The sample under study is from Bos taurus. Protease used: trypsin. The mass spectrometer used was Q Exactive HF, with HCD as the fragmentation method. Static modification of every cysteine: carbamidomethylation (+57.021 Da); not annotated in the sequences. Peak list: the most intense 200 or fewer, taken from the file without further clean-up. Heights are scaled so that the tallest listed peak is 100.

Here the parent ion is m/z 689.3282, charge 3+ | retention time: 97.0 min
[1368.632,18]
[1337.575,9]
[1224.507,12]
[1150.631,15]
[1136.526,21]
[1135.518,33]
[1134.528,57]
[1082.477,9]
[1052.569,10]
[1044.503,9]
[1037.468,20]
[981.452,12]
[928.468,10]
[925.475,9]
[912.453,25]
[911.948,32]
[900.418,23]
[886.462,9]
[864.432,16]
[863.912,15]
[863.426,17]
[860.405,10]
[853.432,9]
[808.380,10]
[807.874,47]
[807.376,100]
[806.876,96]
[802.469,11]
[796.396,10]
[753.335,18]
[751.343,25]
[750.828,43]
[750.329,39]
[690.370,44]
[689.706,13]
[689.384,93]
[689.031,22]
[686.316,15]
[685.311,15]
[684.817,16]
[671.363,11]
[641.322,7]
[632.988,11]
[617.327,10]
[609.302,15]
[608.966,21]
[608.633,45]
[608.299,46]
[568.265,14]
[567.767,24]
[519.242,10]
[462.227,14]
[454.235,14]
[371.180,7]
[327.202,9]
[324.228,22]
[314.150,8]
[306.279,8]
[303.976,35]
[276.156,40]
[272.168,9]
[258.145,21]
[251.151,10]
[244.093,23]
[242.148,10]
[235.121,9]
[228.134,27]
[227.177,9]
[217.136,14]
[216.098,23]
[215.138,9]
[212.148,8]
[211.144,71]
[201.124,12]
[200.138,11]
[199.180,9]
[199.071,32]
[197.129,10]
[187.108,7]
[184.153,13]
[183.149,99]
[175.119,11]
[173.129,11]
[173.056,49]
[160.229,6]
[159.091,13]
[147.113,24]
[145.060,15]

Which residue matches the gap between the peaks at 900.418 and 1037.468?
With a residue mass of 137.059, histidine (H) matches the gap of 137.050.

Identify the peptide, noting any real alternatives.
1. N[+0.9840]GAPIIMSFPHFYQADEK, probability 0.98

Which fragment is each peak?
807.376 -> y13++ isotope; 183.149 -> int(PI-CO); 806.876 -> y13++; 211.144 -> int(PI); 1134.528 -> y9; 173.056 -> b2; 807.874 -> y13++ 2nd isotope; 608.299 -> y15+++; 608.633 -> y15+++ isotope; 750.828 -> y12++ isotope; 276.156 -> y2; 750.329 -> y12++; 911.948 -> y15++; 912.453 -> y15++ isotope; 147.113 -> y1; 567.767 -> y9++; 244.093 -> b3; 900.418 -> y7; 216.098 -> a3; 324.228 -> int(PII); 608.966 -> y15+++ 2nd isotope; 258.145 -> y2-H2O; 1037.468 -> y8; 753.335 -> y6; 1368.632 -> y11; 863.426 -> y14++; 684.817 -> y11++; 145.060 -> a2; 609.302 -> y15+++ 3rd isotope; 454.235 -> b5; 462.227 -> y4; 568.265 -> y9++ isotope; 184.153 -> int(PI-CO) isotope; 519.242 -> y8++; 808.380 -> y13++ 3rd isotope; 199.180 -> int(II-CO); 227.177 -> int(II); 235.121 -> int(PH); 212.148 -> int(PI) isotope